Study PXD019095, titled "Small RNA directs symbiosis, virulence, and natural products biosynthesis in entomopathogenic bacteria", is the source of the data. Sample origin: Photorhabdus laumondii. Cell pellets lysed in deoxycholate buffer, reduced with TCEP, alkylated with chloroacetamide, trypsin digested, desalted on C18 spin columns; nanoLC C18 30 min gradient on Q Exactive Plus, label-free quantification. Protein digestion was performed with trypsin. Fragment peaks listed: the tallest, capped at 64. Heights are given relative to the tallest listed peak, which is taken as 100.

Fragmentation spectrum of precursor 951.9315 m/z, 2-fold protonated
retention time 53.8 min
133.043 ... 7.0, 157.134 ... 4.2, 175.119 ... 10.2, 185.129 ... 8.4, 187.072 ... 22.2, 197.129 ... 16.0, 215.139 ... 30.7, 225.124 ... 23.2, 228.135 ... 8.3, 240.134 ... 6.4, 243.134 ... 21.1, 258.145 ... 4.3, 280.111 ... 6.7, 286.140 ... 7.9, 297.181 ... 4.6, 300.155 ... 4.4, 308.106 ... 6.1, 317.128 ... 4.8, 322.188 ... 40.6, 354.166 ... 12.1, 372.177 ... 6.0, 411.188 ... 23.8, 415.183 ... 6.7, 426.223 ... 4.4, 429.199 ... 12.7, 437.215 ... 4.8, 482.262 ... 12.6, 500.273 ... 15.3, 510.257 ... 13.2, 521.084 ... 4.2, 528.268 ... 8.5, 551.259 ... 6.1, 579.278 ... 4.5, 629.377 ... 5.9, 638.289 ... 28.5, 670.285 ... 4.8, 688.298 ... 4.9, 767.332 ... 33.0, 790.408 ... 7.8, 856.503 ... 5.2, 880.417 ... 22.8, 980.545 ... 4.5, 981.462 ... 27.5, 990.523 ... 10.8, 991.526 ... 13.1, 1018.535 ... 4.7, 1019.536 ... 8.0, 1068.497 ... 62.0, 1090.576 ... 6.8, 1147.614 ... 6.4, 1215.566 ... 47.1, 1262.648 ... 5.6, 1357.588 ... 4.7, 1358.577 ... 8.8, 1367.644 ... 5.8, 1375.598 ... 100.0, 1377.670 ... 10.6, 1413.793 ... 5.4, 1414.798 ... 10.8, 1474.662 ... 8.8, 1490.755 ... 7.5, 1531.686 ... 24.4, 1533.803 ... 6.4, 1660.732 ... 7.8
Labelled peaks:
175.12,y1 +R
322.19,y2 +F
437.22,y3 +D
551.26,y4 +N
638.29,y5 +S
767.33,y6 +E
880.42,y7 +L
981.46,y8 +T
1068.50,y9 +S
1215.57,y10 +F
1375.60,y11 +C[Carbamidomethyl]
1474.66,y12 +V
1531.69,y13 +G
1660.73,y14 +E
243.13,b2 +EL
372.18,b3 +E
429.20,b4 +G
528.27,b5 +V
688.30,b6 +C[Carbamidomethyl]
1357.59,y11-H2O
1358.58,y11-NH3
225.12,b2-H2O
354.17,b3-H2O
411.19,b4-H2O
510.26,b5-H2O
670.29,b6-H2O
215.14,a2
500.27,a5
187.07,int(EG)
280.11,int(C[Carbamidomethyl]F-CO)
286.14,int(EGV)
300.16,int(LEG)
308.11,int(C[Carbamidomethyl]F)
317.13,int(GVC[Carbamidomethyl])
133.04,imm. C(cam)
Rank 1: ELEGVC[Carbamidomethyl]FSTLESNDFR
Posterior probability: 0.99
Modifications: carbamidomethylation on C6 | Monoisotopic mass: 1901.8465 Da | Error: +1.0 ppm | Bonds covered: 14 of 15 | Protein match: Glycosyltransferase family 2 protein (GPY51_10495, A0A6L9JIP7) | Residues: 144-159 | Residues whose order the peaks leave open: E1-L2